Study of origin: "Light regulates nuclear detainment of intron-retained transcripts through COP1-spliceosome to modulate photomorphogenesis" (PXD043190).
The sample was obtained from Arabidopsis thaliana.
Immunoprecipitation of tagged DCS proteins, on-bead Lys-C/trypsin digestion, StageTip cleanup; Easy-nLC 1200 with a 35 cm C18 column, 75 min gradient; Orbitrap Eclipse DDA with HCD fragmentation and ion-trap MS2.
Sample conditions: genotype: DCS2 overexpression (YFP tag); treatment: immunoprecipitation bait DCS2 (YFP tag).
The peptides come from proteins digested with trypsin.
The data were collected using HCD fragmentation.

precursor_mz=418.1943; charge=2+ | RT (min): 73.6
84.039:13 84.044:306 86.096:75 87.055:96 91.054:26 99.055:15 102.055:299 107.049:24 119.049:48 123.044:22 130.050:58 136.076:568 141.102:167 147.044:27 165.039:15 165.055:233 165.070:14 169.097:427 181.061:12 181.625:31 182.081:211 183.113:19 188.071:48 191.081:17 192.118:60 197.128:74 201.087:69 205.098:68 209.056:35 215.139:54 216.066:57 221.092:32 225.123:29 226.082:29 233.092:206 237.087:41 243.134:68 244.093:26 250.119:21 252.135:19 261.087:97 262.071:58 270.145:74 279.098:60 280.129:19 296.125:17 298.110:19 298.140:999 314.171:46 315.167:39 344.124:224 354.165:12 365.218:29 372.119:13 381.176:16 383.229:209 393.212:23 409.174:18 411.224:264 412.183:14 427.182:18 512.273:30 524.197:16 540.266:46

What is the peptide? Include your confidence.
PAEIENY, probability 95%

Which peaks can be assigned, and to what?
182.081 [y1] | 296.125 [y2] | 169.097 [b2] | 298.140 [b3] | 411.224 [b4] | 540.266 [b5] | 279.098 [y2-NH3] | 280.129 [b3-H2O] | 393.212 [b4-H2O] | 141.102 [a2] | 270.145 [a3] | 383.229 [a4] | 512.273 [a5] | 201.087 [internal-AE] | 215.139 [internal-EI-CO] | 225.123 [internal-EI-H2O] | 226.082 [internal-EN-H2O] | 243.134 [internal-EI] | 244.093 [internal-EN] | 314.171 [internal-AEI] | 84.044 [imm E-H2O] | 86.096 [imm L/I] | 87.055 [imm N] | 102.055 [imm E] | 136.076 [imm Y]

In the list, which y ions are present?
y1 and y2.

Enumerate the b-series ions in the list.
b2, b3, b4 and b5.